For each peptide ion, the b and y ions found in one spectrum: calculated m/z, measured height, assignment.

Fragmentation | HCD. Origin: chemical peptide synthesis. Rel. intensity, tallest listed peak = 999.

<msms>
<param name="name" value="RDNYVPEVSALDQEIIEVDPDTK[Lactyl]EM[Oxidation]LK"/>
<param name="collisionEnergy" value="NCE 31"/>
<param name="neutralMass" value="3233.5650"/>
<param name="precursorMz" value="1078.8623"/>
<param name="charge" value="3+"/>
<mz_values>147.113 260.197 407.232 487.241 525.263 536.275 549.242 582.776 622.817 632.310 648.310 736.391 744.360 808.881 809.916 837.439 865.423 874.405 938.466 973.474 1049.518 1060.506 1131.543 1131.557 1164.545 1244.627 1245.612 1263.614 1359.654 1487.713 1505.740 1616.755 1618.824 1729.839</mz_values>
<intensity_values>211 43 51 93 245 207 10 52 36 13 999 114 73 824 24 42 158 174 29 598 780 162 114 114 465 274 142 150 163 11 245 125 24 10</intensity_values>
<label>"y1" "y2" "y3" "b8++" "y8++" "y4" "b4" "y9++" "b11++" "y10++" "b5" "y5" "b13++" "b14++" "y13++" "y6" "b15++" "b7" "y15++" "b8" "y8" "b9" "b10" "y19++" "y9" "b11" "y21++" "y10" "b12" "b13" "y12" "b14" "y13" "b15"</label>
</msms>

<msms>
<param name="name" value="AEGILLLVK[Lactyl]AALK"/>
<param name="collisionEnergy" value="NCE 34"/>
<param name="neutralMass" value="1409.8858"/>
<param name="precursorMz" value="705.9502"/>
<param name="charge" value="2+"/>
<mz_values>147.113 201.087 258.108 260.197 331.234 371.193 402.271 484.277 602.387 701.456 814.540 927.624 1040.708 1210.813</mz_values>
<intensity_values>454 577 999 212 171 378 278 161 516 704 948 869 993 222</intensity_values>
<label>"y1" "b2" "b3" "y2" "y3" "b4" "y4" "b5" "y5" "y6" "y7" "y8" "y9" "y11"</label>
</msms>

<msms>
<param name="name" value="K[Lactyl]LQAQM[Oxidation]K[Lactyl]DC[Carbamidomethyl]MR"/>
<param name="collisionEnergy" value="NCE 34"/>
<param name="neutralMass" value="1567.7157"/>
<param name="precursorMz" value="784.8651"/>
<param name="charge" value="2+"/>
<mz_values>175.119 314.207 442.266 513.303</mz_values>
<intensity_values>633 999 630 203</intensity_values>
<label>"y1" "b2" "b3" "b4"</label>
</msms>

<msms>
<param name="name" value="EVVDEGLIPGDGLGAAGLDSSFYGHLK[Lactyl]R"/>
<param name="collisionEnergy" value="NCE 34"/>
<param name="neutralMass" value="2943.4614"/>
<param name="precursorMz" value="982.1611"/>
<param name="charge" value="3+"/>
<mz_values>175.119 229.118 629.278 682.399 742.362 845.463 1045.519 1166.595 1251.635 1281.622 1394.706 1451.728 1522.765 1593.802 1650.823</mz_values>
<intensity_values>755 479 149 308 233 141 999 414 504 296 230 355 328 147 154</intensity_values>
<label>"y1" "b2" "b6" "y5" "b7" "y6" "y20++" "y9" "y24++" "y10" "y11" "y12" "y13" "y14" "y15"</label>
</msms>

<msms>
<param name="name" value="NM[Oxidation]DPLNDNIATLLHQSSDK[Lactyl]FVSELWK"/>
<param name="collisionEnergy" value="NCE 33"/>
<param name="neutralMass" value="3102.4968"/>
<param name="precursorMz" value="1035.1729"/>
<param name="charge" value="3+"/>
<mz_values>147.113 262.086 333.192 377.113 446.276 474.165 575.319 587.249 662.351 699.351 701.292 761.419 816.319 831.910 888.452 908.488 995.518 1031.036 1043.446 1087.578 1108.604 1144.600 1223.631 1259.135 1310.663 1315.677 1364.203 1397.695 1525.753 1662.812 1775.896 1888.980 1990.028</mz_values>
<intensity_values>272 999 763 497 333 53 169 62 473 25 26 161 25 112 28 143 53 64 26 39 180 58 50 79 150 60 87 374 150 260 96 33 33</intensity_values>
<label>"y1" "b2" "y2" "b3" "y3" "b4" "y4" "b5" "y5" "y11++" "b6" "y6" "b7" "y13++" "y14++" "y7" "y16++" "y17++" "b9" "y18++" "y8" "y19++" "y9" "y21++" "y10" "y22++" "y23++" "y11" "y12" "y13" "y14" "y15" "y16"</label>
</msms>

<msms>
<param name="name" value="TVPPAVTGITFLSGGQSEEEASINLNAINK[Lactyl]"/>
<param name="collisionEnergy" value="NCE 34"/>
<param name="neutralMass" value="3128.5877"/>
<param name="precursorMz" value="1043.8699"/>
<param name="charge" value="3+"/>
<mz_values>110.071 201.123 298.176 466.266 565.334 666.382 836.488 1058.584 1084.604 1258.664 1387.706 1516.749 1603.781</mz_values>
<intensity_values>416 893 360 761 220 156 199 999 634 232 577 185 348</intensity_values>
<label>"y1++" "b2" "b3" "b5" "b6" "b7" "b9" "y9" "b11" "y11" "y12" "y13" "y14"</label>
</msms>

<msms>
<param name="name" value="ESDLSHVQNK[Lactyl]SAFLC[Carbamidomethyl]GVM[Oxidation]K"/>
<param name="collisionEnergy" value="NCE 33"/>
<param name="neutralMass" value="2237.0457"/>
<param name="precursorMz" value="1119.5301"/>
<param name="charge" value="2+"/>
<mz_values>147.113 294.148 332.109 450.238 669.284 735.858 768.352 896.411 1010.454 1210.570 1368.639 1515.707</mz_values>
<intensity_values>284 783 293 322 760 391 999 705 522 493 346 432</intensity_values>
<label>"y1" "y2" "b3" "y4" "b6" "y12++" "b7" "b8" "b9" "b10" "b12" "b13"</label>
</msms>

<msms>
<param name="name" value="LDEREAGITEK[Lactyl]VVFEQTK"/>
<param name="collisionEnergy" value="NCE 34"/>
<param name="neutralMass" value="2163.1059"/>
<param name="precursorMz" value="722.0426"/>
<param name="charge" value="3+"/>
<mz_values>147.113 229.118 248.160 358.161 376.219 493.251 505.262 514.262 525.795 557.772 643.305 652.330 657.830 714.342 751.398 771.363 850.467 884.447 968.505 985.495 1050.583 1114.537 1179.626 1280.673 1314.654 1413.722</mz_values>
<intensity_values>178 98 313 49 314 62 604 14 23 13 24 711 65 54 999 352 579 457 69 173 214 492 81 62 221 60</intensity_values>
<label>"y1" "b2" "y2" "b3" "y3" "b9++" "y4" "b4" "y8++" "b10++" "b5" "y5" "b11++" "b6" "y6" "b7" "y7" "b8" "y16++" "b9" "y8" "b10" "y9" "y10" "b11" "b12"</label>
</msms>

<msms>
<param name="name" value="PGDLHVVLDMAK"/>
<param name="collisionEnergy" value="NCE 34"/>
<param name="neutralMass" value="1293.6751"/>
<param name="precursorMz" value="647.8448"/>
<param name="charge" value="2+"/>
<mz_values>147.113 155.081 218.150 270.108 310.164 349.190 359.698 383.193 456.752 464.217 473.753 513.294 520.251 539.273 570.808 577.301 599.318 619.320 676.370 718.388 775.438 831.472 912.497 946.499 1025.581 1077.540 1140.608 1148.577 1197.630</mz_values>
<intensity_values>672 103 512 999 37 482 66 179 218 233 495 111 784 20 58 334 175 724 653 420 644 135 536 649 110 250 41 131 122</intensity_values>
<label>"y1" "b2" "y2" "b3" "b6++" "y3" "b7++" "b4" "y8++" "y4" "b9++" "y9++" "b5" "b10++" "y10++" "y5" "y11++" "b6" "y6" "b7" "y7" "b8" "y8" "b9" "y9" "b10" "y10" "b11" "y11"</label>
</msms>

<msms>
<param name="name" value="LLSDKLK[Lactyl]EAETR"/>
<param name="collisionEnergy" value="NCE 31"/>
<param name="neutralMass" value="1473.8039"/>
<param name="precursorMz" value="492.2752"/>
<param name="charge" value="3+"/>
<mz_values>175.119 227.175 276.167 314.207 405.209 459.748 476.246 500.290 523.796 557.329 581.309 605.289 624.825 670.413 681.367 805.405 918.489 999.572 1046.584 1161.611</mz_values>
<intensity_values>290 208 226 47 44 13 132 17 157 29 44 270 999 12 275 361 249 1 14 6</intensity_values>
<label>"y1" "b2" "y2" "b3" "y3" "y7++" "y4" "b8++" "y8++" "b5" "y9++" "y5" "y10++" "b6" "y11++" "y6" "y7" "b8" "y8" "y9"</label>
</msms>

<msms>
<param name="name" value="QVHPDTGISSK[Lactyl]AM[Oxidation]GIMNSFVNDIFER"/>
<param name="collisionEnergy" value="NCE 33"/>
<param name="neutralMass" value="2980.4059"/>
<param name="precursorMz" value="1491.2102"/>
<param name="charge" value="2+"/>
<mz_values>175.119 228.134 304.162 365.193 451.230 564.314 577.273 679.341 735.342 793.384 848.426 892.452 1022.490 1039.521 1126.553 1222.606 1240.596 1293.643 1371.636 1377.647 1541.742 1688.777</mz_values>
<intensity_values>371 52 106 999 213 798 48 157 53 323 87 160 53 167 232 40 234 37 350 64 279 49</intensity_values>
<label>"y1" "b2" "y2" "b3" "y3" "y4" "b5" "y5" "b7" "y6" "b8" "y7" "b10" "y8" "y9" "b11" "y10" "b12" "y11" "y24++" "y13" "y14"</label>
</msms>